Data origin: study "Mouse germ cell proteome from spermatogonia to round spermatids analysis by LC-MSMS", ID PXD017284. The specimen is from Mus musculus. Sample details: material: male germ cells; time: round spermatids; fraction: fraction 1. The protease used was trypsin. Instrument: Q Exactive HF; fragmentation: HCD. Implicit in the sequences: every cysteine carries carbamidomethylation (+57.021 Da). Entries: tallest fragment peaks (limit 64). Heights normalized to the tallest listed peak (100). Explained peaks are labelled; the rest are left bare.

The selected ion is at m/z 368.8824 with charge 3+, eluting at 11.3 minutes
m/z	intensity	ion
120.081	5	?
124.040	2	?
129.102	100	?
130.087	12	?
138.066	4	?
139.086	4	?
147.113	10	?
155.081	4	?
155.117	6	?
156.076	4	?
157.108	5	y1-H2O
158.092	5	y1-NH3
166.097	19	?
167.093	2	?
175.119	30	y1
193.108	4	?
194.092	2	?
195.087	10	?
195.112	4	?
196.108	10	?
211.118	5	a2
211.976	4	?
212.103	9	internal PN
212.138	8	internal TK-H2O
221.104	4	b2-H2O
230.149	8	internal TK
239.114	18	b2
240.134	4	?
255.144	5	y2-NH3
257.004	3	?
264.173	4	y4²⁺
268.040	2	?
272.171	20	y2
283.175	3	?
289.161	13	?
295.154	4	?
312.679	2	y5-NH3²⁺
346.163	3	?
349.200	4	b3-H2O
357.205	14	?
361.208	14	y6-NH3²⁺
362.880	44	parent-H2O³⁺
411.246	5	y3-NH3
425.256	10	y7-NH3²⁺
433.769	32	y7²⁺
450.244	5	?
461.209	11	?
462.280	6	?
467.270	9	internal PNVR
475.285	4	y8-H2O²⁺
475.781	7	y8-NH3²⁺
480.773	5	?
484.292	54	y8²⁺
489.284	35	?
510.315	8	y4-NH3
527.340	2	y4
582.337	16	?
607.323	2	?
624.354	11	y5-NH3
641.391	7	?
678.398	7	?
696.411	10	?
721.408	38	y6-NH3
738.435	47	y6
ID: HTKPNVRPR, 99%
Mods: none | Error: -5.3 ppm | Explained intensity: 54% | Backbone bonds with an ion: 6 of 8 | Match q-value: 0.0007 | Species: Mus musculus | Observed mass: 1103.625 Da